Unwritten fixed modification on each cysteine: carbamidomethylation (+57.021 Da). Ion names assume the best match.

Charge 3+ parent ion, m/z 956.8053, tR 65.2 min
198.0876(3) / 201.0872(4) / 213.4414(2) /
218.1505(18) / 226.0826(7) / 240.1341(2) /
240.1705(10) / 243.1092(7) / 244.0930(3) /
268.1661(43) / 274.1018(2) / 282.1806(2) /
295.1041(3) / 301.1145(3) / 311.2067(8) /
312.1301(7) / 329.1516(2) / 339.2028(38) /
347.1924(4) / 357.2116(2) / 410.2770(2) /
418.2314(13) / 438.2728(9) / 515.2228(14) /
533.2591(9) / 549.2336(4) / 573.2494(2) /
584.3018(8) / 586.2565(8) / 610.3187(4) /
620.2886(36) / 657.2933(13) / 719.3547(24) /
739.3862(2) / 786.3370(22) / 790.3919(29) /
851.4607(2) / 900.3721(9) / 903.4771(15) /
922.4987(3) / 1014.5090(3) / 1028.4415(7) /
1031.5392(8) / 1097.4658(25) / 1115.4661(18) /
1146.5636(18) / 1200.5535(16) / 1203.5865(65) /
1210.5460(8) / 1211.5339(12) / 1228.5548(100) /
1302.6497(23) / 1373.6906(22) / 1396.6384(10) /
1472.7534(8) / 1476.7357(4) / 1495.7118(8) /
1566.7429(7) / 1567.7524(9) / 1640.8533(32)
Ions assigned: 201.0872 = internal AE | 218.1505 = y2 | 226.0826 = internal EN-H2O | 243.1092 = internal NQ | 244.0930 = internal EN | 268.1661 = internal PAV | 274.1018 = internal SDA | 282.1806 = internal LPA | 301.1145 = internal GDQ | 312.1301 = b3-NH3 | 329.1516 = b3 | 339.2028 = internal PAVA | 347.1924 = y3 | 418.2314 = y4 | 438.2728 = internal PAVAV | 515.2228 = b5 | 533.2591 = y5 | 549.2336 = b11-H2O 2+ | 586.2565 = b6 | 620.2886 = y6 | 657.2933 = b7 | 719.3547 = y7 | 786.3370 = b8 | 790.3919 = y8 | 900.3721 = b9 | 903.4771 = y9 | 1014.5090 = y10-NH3 | 1028.4415 = b10 | 1031.5392 = y10 | 1097.4658 = b11-H2O | 1115.4661 = b11 | 1146.5636 = y11 | 1200.5535 = a12 | 1203.5865 = y12 | 1210.5460 = b12-H2O | 1211.5339 = b12-NH3 | 1228.5548 = b12 | 1302.6497 = y13 | 1373.6906 = y14 | 1396.6384 = b14 | 1472.7534 = y15 | 1495.7118 = b15 | 1566.7429 = b16 | 1567.7524 = b16 isotope | 1640.8533 = y17
Ranking: {"RGDADAAENQSLPAVAVGDQLAVSDAEAK": "near certain, 99%"}
Modifications: none | Molecular formula: C118H194N36O47 | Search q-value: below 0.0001 | Protein match: DNA topoisomerase 1 (topA_1, A0A4Y4B4J7) | Location: 453-481

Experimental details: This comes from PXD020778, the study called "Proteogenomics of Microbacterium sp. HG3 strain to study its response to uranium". The material is from Microbacterium sp. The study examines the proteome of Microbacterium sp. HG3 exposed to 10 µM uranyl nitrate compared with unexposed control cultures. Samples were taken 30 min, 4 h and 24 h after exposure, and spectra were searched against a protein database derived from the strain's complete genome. Digestion protease: trypsin. Data were collected on Q Exactive HF.